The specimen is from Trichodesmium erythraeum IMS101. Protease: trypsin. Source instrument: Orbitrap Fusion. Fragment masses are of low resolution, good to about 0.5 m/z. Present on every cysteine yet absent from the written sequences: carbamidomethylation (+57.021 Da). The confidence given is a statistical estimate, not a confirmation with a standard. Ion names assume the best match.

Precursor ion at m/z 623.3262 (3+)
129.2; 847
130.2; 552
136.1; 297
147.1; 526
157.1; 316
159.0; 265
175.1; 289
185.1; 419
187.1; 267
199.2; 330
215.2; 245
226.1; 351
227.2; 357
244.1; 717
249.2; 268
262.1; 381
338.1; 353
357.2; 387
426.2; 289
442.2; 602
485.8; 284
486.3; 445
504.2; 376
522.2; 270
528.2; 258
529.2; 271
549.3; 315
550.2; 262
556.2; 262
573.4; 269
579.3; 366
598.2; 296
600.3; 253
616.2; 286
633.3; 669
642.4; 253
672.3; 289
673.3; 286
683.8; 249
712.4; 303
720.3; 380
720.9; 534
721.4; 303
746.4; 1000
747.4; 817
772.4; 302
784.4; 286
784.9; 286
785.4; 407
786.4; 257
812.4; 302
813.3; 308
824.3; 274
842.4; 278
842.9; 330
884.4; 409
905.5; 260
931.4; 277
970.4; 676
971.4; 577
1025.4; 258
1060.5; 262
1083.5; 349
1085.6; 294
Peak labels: 147.1 y1 | 504.2 y5 | 633.3 y6 | 746.4 y7 | 442.2 y8²⁺ | 970.4 y9 | 485.8 y9²⁺ | 1083.5 y10 | 720.9 y13²⁺ | 784.4 y14²⁺ | 842.4 y15²⁺ | 215.2 b4²⁺ | 672.3 b6 | 785.4 b7 | 812.4 b15²⁺ | 616.2 y6-NH3 | 159.0 immonium W | 786.4 b7+i
Call: ANDKGWILSHLENSGVK, 99%
Calculated monoisotopic mass: 1866.9588 Da
Precursor mass error: -1.1 ppm
Explained intensity: 32%
Backbone bonds with an ion: 12 of 16
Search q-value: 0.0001
Protein: Aminomethyltransferase (gcvT, Q113P0)
Residues: 134-150
Residues whose order the peaks leave open: A1-N2, G5-W6, N13-G15